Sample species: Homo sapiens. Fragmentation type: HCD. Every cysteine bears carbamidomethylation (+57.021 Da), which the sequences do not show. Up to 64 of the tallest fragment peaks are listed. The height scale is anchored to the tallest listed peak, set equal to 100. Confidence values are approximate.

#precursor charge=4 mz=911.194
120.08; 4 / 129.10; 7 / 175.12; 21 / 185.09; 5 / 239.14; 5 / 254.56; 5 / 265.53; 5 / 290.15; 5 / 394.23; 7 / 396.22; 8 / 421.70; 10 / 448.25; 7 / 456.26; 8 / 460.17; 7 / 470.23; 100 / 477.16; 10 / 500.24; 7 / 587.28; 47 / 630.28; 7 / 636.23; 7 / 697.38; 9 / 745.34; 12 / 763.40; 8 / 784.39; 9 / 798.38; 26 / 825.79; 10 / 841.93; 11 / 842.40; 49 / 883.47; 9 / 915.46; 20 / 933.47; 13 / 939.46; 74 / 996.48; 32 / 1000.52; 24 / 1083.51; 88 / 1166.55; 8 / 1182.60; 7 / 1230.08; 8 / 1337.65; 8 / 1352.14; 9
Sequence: PLKNQDEINKNVMSAFGLTDDQVSGPPSAPAEDR at M+1 - 60%; PLKNQDEINKNVMSAFGLTDDQ[Deamidated]VSGPPSAPAEDR - 25%
Protein's organism: Homo sapiens
Peak annotations (best match): 175.12 y1 +R; 290.15 y2 +D; 587.28 y5 +PAE; 745.34 y7 +SA; 842.40 y8 +P; 421.70 y8 2+; 939.46 y9 +P; 470.23 y9 2+; 996.48 y10 +G; 1083.51 y11 +S; 1352.14 y26 2+; 697.38 b12 2+; 841.93 b15 2+ +MSA; 915.46 b16 2+ +F; 1000.52 b18 2+ +GL; 1230.08 b22 2+; 185.09 int(PS); 120.08 imm(F)